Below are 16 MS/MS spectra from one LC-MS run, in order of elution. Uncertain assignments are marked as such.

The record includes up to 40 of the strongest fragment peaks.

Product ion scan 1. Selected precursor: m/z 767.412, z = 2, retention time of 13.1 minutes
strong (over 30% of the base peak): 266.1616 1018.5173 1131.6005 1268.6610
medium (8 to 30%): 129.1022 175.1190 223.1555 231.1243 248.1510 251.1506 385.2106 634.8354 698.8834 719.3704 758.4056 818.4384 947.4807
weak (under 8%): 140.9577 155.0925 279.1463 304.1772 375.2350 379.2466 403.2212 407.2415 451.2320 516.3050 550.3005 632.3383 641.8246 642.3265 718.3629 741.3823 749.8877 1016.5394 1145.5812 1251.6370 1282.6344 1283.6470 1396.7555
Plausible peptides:
1. HKHIAEVSQEVTR: 99%
Marked peaks: 175.1190: y1, 223.1555: HI-CO internal, 248.1510: b2-H2O, 251.1506: HI internal, 266.1616: b2, 375.2350: y3, 379.2466: KHI internal, 385.2106: b3-H2O, 403.2212: b3, 451.2320: HIAE internal, 516.3050: b4, 632.3383: y5, 634.8354: y11(2+), 698.8834: y12(2+), 719.3704: y6, 758.4056: prec-H2O(2+), 818.4384: y7, 947.4807: y8, 1018.5173: y9, 1131.6005: y10, 1251.6370: y11-NH3, 1268.6610: y11, 1396.7555: y12

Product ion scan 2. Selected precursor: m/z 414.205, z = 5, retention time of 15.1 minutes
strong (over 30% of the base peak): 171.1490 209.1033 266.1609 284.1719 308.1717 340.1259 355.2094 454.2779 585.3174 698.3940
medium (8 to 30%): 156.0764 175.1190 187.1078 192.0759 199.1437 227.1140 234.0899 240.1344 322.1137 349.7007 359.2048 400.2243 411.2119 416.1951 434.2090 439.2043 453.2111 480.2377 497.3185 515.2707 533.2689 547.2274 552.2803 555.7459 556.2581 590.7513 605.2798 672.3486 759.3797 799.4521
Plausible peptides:
1. VVSDHLKENNGDSSMVAHK: 90%
Marked peaks: 171.1490: a2, 199.1437: b2, 266.1609: y2-H2O, 284.1719: y2, 308.1717: VAH internal, 322.1137: SDH-H2O internal, 340.1259: SDH internal, 355.2094: y3, 453.2111: SDHL internal, 454.2779: y4, 585.3174: y5, 672.3486: y6, 759.3797: y7

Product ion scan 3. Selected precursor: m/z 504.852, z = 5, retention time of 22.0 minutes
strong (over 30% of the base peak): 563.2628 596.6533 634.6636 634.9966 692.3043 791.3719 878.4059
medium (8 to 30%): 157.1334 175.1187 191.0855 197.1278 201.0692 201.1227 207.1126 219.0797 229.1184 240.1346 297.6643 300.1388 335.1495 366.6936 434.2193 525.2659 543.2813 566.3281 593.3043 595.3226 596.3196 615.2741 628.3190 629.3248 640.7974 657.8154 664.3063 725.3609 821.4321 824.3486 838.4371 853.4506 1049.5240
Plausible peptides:
1. KLEQEQEGEKDIATEKPGS[Phospho]PVK: 60%
Marked peaks: 434.2193: b7-H2O(2+), 566.3281: y6-H3PO4, 628.3190: b5, 657.8154: b11(2+), 664.3063: y6, 725.3609: y13(2+)

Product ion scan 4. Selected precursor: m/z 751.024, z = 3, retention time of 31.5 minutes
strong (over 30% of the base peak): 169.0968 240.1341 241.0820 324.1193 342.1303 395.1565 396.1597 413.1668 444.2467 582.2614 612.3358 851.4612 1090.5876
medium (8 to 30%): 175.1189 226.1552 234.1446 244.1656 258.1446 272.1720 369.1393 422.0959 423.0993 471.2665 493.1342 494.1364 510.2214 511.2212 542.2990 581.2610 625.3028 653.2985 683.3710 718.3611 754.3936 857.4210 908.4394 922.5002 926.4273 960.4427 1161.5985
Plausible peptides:
1. ANDKLDTVLEKSEEHIDS[Phospho]K: 35%
2. ANDKLDTVLEKS[Phospho]EEHIDSK: 20%
Same sequence; the site is what is uncertain.
Marked peaks, assuming the first: 396.1597: y6-NH3(2+), 444.2467: y4-H3PO4, 542.2990: b5, 718.3611: prec-H3PO4(3+), 857.4210: b8, 926.4273: y8-H3PO4

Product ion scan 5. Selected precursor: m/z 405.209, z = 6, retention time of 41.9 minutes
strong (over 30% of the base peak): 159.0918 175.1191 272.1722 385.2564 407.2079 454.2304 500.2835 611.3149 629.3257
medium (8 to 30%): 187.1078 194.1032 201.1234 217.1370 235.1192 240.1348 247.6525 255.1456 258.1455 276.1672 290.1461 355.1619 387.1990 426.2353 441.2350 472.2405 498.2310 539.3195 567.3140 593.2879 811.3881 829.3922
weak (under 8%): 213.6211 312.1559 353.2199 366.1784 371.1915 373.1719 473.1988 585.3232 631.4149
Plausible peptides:
1. MIDLHPHLNTHGPPHTLQPDR: 60%
Marked peaks: 175.1191: y1, 194.1032: y3(2+), 217.1370: a2, 290.1461: y2, 387.1990: y3, 498.2310: y4-NH3, 611.3149: y5-NH3
Probable co-eluting peptide: EKDVLEDIPR, charge 3, m/z 405.22; its peaks: 258.1455: b2, 272.1722: y2, 373.1719: b3, 385.2564: y3, 472.2405: b4, 500.2835: y4, 585.3232: b5, 629.3257: y5, 829.3922: b7

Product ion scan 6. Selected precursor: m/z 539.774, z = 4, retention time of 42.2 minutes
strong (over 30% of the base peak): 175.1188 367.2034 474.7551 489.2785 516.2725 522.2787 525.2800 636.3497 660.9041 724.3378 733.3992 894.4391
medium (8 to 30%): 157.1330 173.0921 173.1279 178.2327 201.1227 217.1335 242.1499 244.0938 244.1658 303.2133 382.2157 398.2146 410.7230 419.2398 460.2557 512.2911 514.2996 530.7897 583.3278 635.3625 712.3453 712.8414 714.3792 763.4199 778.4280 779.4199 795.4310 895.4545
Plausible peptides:
1. DRLHLQGQTMQDPFGEKR: 99%
Marked peaks: 175.1188: y1, 242.1499: LQ internal, 244.0938: QD internal, 303.2133: y2, 367.2034: y6(2+), 382.2157: b6(2+), 410.7230: b7(2+), 474.7551: b8(2+), 489.2785: y4, 516.2725: b9-H2O(2+), 522.2787: b4, 525.2800: b9(2+), 635.3625: b5, 636.3497: y5, 712.3453: b12(2+), 712.8414: b12(2+) 13C, 733.3992: y6, 763.4199: b6

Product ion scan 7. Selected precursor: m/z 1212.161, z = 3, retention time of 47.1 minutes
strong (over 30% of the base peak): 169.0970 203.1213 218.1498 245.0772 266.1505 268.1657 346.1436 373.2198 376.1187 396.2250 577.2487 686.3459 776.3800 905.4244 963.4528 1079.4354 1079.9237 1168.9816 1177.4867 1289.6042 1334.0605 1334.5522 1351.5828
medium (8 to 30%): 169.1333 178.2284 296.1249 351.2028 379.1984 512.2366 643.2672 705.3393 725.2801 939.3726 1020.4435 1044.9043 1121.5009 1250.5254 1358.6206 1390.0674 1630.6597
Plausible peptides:
1. VMDEPAVQPSEPVS[Phospho]PSC[Carbamidomethyl]DYDTETDEAKEDDAK: 85%
Marked peaks: 169.0970: PA internal, 203.1213: a2, 218.1498: y2, 245.0772: DE internal, 268.1657: PAV internal, 346.1436: b3, 376.1187: MDE internal, 396.2250: PAVQ internal, 577.2487: y5, 643.2672: b6, 705.3393: y6, 776.3800: y7, 905.4244: y8, 1020.4435: y9, 1044.9043: y18(2+), 1079.4354: y19-H3PO4(2+), 1121.5009: y10, 1177.4867: y21-H3PO4(2+), 1250.5254: y11, 1334.0605: y24-H3PO4(2+), 1334.5522: y12-NH3, 1351.5828: y12

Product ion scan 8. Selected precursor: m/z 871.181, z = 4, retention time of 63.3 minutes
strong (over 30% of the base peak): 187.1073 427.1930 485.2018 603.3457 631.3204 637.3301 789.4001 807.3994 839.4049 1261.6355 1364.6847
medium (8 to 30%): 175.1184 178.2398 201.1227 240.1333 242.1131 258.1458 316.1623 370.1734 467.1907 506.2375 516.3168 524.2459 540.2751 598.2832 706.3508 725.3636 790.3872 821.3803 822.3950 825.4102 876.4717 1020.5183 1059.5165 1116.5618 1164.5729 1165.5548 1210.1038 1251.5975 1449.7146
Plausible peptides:
1. DVHTALSTPGSGQLPGTNDLASTPGSGSSSVSAGLQK: 90%
Marked peaks: 187.1073: a2, 201.1227: LS internal, 242.1131: PGS internal, 258.1458: y2-NH3, 370.1734: PGTN internal, 427.1930: PGSGQ internal, 485.2018: PGTND internal, 506.2375: b5-H2O, 516.3168: y5, 524.2459: b5, 540.2751: PGSGQL internal, 598.2832: PGTNDL internal, 603.3457: y6, 631.3204: y14(2+), 637.3301: b6, 706.3508: b7-H2O, 725.3636: y16(2+), 807.3994: b8-H2O, 825.4102: b8, 876.4717: y9, 1059.5165: y23(2+), 1164.5729: y13, 1251.5975: b13, 1261.6355: y14, 1364.6847: b14, 1449.7146: y16

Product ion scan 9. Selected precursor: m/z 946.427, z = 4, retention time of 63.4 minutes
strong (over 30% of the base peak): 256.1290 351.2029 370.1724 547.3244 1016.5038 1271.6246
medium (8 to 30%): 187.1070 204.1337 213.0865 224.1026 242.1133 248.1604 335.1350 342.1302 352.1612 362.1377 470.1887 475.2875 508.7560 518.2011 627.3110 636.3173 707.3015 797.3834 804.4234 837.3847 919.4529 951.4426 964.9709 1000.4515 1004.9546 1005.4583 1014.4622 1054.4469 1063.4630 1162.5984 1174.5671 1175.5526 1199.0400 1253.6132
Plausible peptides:
1. EGS[Phospho]PLKEESLAREDS[Phospho]PLGSPGSQPGTPDEQPVFGK: 20%
2. EGS[Phospho]PLKEESLAREDSPLGS[Phospho]PGSQPGTPDEQPVFGK: 15%
3. EGSPLKEESLAREDS[Phospho]PLGS[Phospho]PGSQPGTPDEQPVFGK: 10%
Same sequence; the site is what is uncertain.
Marked peaks, assuming the first: 187.1070: y2-NH3, 204.1337: y2, 213.0865: PD internal, 224.1026: GSP-H2O internal, 242.1133: GSP internal, 256.1290: PGT internal, 342.1302: PDE internal, 351.2029: y3, 370.1724: PGSQ internal, 470.1887: PDEQ internal, 508.7560: y9(2+), 547.3244: y5, 627.3110: y12-H2O(2+), 636.3173: y12(2+), 804.4234: y7, 919.4529: y8, 1016.5038: y9, 1174.5671: y11, 1253.6132: y12-H2O, 1271.6246: y12

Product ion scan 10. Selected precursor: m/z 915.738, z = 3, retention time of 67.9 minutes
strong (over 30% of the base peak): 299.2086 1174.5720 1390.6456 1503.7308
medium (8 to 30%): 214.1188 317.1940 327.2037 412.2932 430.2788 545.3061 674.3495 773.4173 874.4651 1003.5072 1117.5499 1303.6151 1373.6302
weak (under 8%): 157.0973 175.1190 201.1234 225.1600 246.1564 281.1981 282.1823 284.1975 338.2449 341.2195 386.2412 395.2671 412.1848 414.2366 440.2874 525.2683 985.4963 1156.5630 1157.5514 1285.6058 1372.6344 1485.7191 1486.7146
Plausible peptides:
1. GVGSSM[Oxidation]AQLLT[Phospho]C[Carbamidomethyl]AAQGNEHYTGVAAR: 35%
2. GVGSS[Phospho]M[Oxidation]AQLLTC[Carbamidomethyl]AAQGNEHYTGVAAR: 35%
3. GVGS[Phospho]SM[Oxidation]AQLLTC[Carbamidomethyl]AAQGNEHYTGVAAR: 15%
Same sequence; the site is what is uncertain.
Marked peaks, assuming the first: 157.0973: b2, 175.1190: y1, 214.1188: b3, 246.1564: y2, 317.1940: y3, 874.4651: y8, 985.4963: y9-H2O, 1003.5072: y9, 1117.5499: y10, 1156.5630: y11-H2O, 1157.5514: y11-NH3, 1174.5720: y11, 1285.6058: y12-NH3, 1373.6302: y13
Probable co-eluting peptide: GVGIISEGNETVEDIAAR, charge 2, m/z 915.47; its peaks: 327.2037: b4, 430.2788: y4, 440.2874: b5, 545.3061: y5, 674.3495: y6, 773.4173: y7, 1303.6151: y12, 1390.6456: y13, 1503.7308: y14

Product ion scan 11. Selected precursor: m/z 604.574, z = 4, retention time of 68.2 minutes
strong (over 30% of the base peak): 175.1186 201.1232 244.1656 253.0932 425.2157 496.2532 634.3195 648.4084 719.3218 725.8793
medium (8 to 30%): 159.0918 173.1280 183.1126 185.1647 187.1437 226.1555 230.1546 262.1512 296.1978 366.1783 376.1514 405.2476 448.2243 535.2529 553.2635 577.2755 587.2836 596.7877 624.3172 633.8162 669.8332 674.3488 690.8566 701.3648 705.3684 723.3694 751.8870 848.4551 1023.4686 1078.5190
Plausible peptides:
1. VTIPPPSSSVAISNHVT[Phospho]PPPIPK: 75%
2. VTIPPPSSSVAIS[Phospho]NHVTPPPIPK: 10%
Same sequence; the site is what is uncertain.
Marked peaks, assuming the first: 173.1280: a2, 183.1126: b2-H2O, 201.1232: b2, 226.1555: y2-H2O, 244.1656: y2, 296.1978: b3-H2O, 405.2476: IPPP internal, 553.2635: PPPSSS internal, 633.8162: y11(2+), 648.4084: y6, 701.3648: y20(3+), 725.8793: y13(2+), 848.4551: b9-H2O

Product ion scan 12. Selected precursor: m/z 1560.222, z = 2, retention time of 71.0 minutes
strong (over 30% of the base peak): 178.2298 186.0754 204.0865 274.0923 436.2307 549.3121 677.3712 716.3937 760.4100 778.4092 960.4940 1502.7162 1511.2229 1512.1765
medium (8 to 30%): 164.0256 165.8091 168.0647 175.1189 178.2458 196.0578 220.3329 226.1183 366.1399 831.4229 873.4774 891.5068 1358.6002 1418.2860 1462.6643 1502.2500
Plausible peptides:
1. AVQHLQTISNLSENQAS[Phospho]EEEDELGELR: 70%
2. AVQHLQTISNLS[Phospho]ENQASEEEDELGELR: 10%
3. AVQHLQTIS[Phospho]NLSENQASEEEDELGELR: 10%
Same sequence; the site is what is uncertain.
Marked peaks, assuming the first: 175.1189: y1, 436.2307: b4, 549.3121: b5, 677.3712: b6, 716.3937: y6, 760.4100: b7-H2O, 778.4092: b7, 831.4229: y7, 891.5068: b8, 1358.6002: y12-H3PO4, 1511.2229: prec-H3PO4(2+)

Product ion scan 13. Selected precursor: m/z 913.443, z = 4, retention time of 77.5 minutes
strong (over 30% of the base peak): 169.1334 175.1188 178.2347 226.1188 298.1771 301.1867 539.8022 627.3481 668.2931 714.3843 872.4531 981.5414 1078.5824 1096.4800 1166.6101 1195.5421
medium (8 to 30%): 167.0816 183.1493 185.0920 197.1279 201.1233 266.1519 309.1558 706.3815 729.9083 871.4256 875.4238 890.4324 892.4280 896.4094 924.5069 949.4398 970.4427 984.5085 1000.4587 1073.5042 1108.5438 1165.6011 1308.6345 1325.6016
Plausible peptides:
1. AMVADNSVGDIESPVTPSTPGS[Phospho]PPVSPGPLSPGATPGK: 35%
2. AMVADNSVGDIES[Phospho]PVTPSTPGSPPVSPGPLSPGATPGK: 30%
3. AMVADNSVGDIESPVT[Phospho]PSTPGSPPVSPGPLSPGATPGK: 10%
4. AMVADNSVGDIESPVTPST[Phospho]PGSPPVSPGPLSPGATPGK: 5%
Same sequence; the site is what is uncertain.
Marked peaks, assuming the first: 226.1188: PGA internal, 298.1771: PVT internal, 301.1867: y3, 539.8022: y12(2+), 627.3481: y7, 714.3843: y8, 729.9083: y16(2+), 890.4324: y19(2+), 924.5069: y10, 981.5414: y11, 1073.5042: b11, 1078.5824: y12, 1165.6011: y13, 1166.6101: y13 13C

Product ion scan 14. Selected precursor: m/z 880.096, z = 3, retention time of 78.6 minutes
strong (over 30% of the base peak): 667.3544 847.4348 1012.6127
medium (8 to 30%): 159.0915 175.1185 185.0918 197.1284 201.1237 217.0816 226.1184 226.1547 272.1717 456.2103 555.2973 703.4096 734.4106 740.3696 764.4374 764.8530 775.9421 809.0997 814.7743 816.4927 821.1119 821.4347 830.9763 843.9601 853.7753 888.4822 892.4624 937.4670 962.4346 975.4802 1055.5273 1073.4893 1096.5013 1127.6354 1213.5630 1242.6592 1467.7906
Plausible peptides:
1. APTTRGT[Phospho]PQT[Phospho]PKDDPVLTLLSNR: 70%
2. APTT[Phospho]RGTPQT[Phospho]PKDDPVLTLLSNR: 10%
3. APT[Phospho]TRGTPQT[Phospho]PKDDPVLTLLSNR: 10%
Same sequence; the site is what is uncertain.
Marked peaks, assuming the first: 175.1185: y1, 197.1284: PV internal, 201.1237: LS internal, 226.1184: PQ internal, 226.1547: PK internal, 456.2103: PKDD internal, 667.3544: b7-H3PO4, 703.4096: y6, 734.4106: y13(2+), 764.8530: b14-H3PO4(2+), 816.4927: y7, 847.4348: prec-H3PO4(3+), 888.4822: y16-H3PO4(2+), 892.4624: b9-H3PO4, 937.4670: y16(2+), 1012.6127: y9, 1073.4893: b10-H3PO4, 1127.6354: y10, 1242.6592: y11

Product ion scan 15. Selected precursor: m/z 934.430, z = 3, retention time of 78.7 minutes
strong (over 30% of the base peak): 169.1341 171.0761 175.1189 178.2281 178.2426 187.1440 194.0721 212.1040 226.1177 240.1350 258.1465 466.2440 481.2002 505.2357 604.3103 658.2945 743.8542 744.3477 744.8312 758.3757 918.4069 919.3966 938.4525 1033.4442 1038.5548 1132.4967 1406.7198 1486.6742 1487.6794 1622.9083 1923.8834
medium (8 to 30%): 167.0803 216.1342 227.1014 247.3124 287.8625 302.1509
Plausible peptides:
1. T[Phospho]LSFDTSKLNQPGSIVDEGEHSFGR: 45%
2. TLS[Phospho]FDTSKLNQPGSIVDEGEHSFGR: 20%
3. TLSFDTS[Phospho]KLNQPGSIVDEGEHSFGR: 15%
4. TLSFDT[Phospho]SKLNQPGSIVDEGEHSFGR: 10%
Same sequence; the site is what is uncertain.
Marked peaks, assuming the first: 175.1189: y1, 240.1350: GSI-H2O internal, 258.1465: GSI internal, 302.1509: y5(2+), 466.2440: y4, 658.2945: b11(2+), 743.8542: y14(2+), 918.4069: y8, 1033.4442: y9, 1132.4967: y10, 1486.6742: y14

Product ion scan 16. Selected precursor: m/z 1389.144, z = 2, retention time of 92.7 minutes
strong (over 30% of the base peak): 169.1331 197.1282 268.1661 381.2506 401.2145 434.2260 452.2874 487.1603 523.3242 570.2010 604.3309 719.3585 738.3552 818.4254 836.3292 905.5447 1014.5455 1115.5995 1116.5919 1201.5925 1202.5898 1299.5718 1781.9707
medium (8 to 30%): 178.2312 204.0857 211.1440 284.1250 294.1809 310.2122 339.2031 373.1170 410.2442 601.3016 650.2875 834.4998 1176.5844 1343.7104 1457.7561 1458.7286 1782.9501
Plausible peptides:
1. S[Phospho]LEPC[Carbamidomethyl]DNTPIIDNITPVVDGISAEK: 60%
2. SLEPC[Carbamidomethyl]DNT[Phospho]PIIDNITPVVDGISAEK: 25%
Same sequence; the site is what is uncertain.
Marked peaks, assuming the first: 373.1170: PC[Carbamidomethyl]D internal, 434.2260: y4, 487.1603: PC[Carbamidomethyl]DN internal, 604.3309: y6, 719.3585: y7, 818.4254: y8, 1014.5455: y10, 1115.5995: y11, 1457.7561: y14

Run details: Sampled organism(s): Mus musculus. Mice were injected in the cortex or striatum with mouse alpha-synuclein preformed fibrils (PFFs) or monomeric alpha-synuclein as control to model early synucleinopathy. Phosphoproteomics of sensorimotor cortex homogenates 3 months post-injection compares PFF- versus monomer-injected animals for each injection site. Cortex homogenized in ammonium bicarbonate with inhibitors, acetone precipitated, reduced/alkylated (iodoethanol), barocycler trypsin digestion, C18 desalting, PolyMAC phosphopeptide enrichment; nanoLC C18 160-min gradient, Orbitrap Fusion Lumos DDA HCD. The sample: strain: C57; material: sensorimotor cortex homogenate; treatment: alpha-synuclein preformed fibrils; time: 3 months post-injection; extract: phosphopeptide enrichment (PolyMAC). Proteolysis: trypsin. The fragmentation method was HCD, and the measurements were made on Orbitrap Fusion Lumos.